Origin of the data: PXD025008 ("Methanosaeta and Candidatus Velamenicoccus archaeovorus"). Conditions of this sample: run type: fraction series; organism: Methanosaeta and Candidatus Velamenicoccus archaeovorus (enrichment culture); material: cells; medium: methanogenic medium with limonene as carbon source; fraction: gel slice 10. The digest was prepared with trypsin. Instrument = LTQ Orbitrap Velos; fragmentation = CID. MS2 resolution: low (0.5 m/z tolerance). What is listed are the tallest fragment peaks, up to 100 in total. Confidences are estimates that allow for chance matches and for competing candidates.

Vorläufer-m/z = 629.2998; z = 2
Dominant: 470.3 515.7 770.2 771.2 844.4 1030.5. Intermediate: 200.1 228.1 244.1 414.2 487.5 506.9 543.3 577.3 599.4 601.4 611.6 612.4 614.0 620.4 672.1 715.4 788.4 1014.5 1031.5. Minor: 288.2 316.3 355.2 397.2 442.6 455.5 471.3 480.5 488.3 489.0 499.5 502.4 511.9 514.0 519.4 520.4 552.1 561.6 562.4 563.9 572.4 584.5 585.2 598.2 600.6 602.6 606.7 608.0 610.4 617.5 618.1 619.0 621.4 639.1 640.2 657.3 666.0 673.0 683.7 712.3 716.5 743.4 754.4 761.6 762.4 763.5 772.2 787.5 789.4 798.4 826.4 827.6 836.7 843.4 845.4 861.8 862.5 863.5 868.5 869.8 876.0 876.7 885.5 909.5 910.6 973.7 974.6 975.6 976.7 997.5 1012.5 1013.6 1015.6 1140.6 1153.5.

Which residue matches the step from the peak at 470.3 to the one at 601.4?
The interval measures 131.1 and matches methionine (M), residue mass 131.0.

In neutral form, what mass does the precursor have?
1256.585 Da. Working: subtract the proton mass 1.00728 from the m/z, then multiply by 2.

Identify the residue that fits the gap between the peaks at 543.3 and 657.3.
The difference is 114.0, which corresponds to asparagine (N), residue mass 114.0.

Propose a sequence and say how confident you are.
NLWENMPEPK (confidence 99%)

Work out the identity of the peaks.
y8 = 1030.5, y7 = 844.4, y4 = 470.3, y8(2+) = 515.7, y8 iso1 = 1031.5, y6 = 715.4, b3 = 414.2, b6 = 788.4, prec-18(2+) = 620.4, b8 = 1014.5, y5 = 601.4, a2 = 200.1, b4 = 543.3, b2 = 228.1, y2 = 244.1, y9(2+) = 572.4, b6 iso1 = 789.4, y7 iso1 = 845.4, b5-17 = 640.2, b5 = 657.3, b8-17 = 997.5, y8-18 = 1012.5, b8 iso1 = 1015.6, y6 iso1 = 716.5, y4 iso1 = 471.3

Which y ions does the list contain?
y2, y4, y5, y6, y7, y8 and y9.

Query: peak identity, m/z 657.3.
The m/z 657.3 peak is b5, meaning the first 5 residues (NLWEN), charge 1+.

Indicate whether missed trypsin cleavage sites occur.
Missed sites: 0.